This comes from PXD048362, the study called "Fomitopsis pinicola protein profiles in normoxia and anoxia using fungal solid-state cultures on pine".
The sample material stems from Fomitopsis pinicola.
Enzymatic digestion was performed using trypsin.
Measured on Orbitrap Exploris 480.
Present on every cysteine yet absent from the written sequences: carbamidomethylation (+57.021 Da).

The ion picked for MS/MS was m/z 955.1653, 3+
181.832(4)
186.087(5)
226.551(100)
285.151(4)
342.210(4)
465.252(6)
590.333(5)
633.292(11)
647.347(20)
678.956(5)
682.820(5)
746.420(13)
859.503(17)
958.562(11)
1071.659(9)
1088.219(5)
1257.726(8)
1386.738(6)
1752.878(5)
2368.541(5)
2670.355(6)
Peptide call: LPERPEDADNQLVEGELVLVGTSGGLR (high)
Error: +0.6 ppm; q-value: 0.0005; Protein: L-lactate dehydrogenase (cytochrome) (FOMPIDRAFT_1058029, S8FSM8); Neutral mass: 2862.474 Da; Cleavage: one end was not made by the enzyme; Order taken from the database: L1-Q11, L12-V13, G15-E16, T22-R27
Peak identities:
590.333  y6+
633.292  b11++
647.347  y7+
746.420  y8+
859.503  y9+
958.562  y10+
1071.659  y11+
1257.726  y13+
1386.738  y14+